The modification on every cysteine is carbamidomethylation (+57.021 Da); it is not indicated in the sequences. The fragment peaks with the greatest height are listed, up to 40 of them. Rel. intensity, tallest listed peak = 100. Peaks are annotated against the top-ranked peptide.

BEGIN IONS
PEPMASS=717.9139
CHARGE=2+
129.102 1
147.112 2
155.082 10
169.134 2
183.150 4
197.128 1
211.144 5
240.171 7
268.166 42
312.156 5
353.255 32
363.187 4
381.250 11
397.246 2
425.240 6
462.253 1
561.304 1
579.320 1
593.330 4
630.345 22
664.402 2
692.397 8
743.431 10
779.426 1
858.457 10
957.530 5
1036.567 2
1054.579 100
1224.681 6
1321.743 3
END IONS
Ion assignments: {"y_1-18": 129.10, "y_1": 147.11, "int PG": 155.08, "int PV-28": 169.13, "a_2": 183.15, "int PV": 197.13, "b_2": 211.14, "a_3": 240.17, "b_3": 268.17, "int PVD": 312.16, "a_4": 353.26, "y_3": 363.19, "b_4": 381.25, "int IPVD": 425.24, "y_4": 462.25, "int PVDLPA": 593.33, "y_6": 630.35, "a_7": 664.40, "b_7": 692.40, "y_7": 743.43, "y_8": 858.46, "y_9": 957.53, "y_10-18": 1036.57, "y_10": 1054.58, "y_12": 1224.68, "y_13": 1321.74}
Candidate sequences:
1) LPGIPVDLPAVSEK: 60%
2) LPGLPVDLPAVSEK: 40%
Measured neutral mass: 1433.813 Da

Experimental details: The study covers Spodoptera frugiperda and Trichoplusia ni. Recorded for this sample: strain: High Five; material: cells; extract: tryptic peptides, high pH reversed-phase prefractionated; method: MaxQuant Andromeda peak list, HCD FTMS. Proteolytic enzyme: trypsin. Fragment m/z values are singly charged equivalents where a charge could be assigned, and as recorded otherwise.